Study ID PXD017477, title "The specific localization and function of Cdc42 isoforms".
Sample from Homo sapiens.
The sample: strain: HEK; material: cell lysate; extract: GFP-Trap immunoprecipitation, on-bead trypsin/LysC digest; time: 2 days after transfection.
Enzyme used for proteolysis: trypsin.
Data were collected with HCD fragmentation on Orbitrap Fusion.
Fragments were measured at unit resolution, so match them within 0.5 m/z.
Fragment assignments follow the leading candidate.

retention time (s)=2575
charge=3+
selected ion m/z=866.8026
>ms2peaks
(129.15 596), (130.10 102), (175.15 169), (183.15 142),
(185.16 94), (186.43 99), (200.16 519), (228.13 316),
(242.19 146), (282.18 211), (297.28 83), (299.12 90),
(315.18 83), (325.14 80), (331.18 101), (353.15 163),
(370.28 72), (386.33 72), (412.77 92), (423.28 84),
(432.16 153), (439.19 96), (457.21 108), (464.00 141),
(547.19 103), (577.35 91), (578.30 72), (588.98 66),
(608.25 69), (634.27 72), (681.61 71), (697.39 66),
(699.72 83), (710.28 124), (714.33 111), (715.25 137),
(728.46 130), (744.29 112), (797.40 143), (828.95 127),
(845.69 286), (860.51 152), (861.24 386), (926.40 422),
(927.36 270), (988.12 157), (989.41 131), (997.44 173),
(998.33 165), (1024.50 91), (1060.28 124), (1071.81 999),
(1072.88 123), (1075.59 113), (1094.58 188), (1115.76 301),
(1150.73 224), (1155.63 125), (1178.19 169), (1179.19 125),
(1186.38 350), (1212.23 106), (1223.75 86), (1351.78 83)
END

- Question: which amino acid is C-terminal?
  Lysine (K)

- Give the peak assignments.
  331.18 y3 +PSK
432.16 y4 +T
547.19 y5 +D
797.40 y7 +HL
997.44 y9 +SL
1094.58 y10 +P
1223.75 y11 +E
1351.78 y12 +K
845.69 y15 2+ +PLQ
1071.81 y20 2+
1150.73 y22 2+ +AS
1186.38 y23 2+ +A
228.13 b2 +QV
299.12 b3 +A
370.28 b4 +A
457.21 b5 +S
129.15 y1-H2O
282.18 b3-NH3
353.15 b4-NH3
439.19 b5-H2O
608.25 b7-NH3
989.41 b11-NH3
200.16 a2

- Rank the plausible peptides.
  1. QVAASPAVGQPLQKEPSLHLDTPSK 99%

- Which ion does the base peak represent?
  What appears at m/z 1071.81 is y20 2+, namely the last 20 residues (PAVGQPLQKEPSLHLDTPSK), charge 2+.

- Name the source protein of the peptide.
  DNA topoisomerase 2-binding protein 1 (TOPBP1, Q92547), residues 801 to 825.

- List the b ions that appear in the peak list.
  b2, b3, b4 and b5.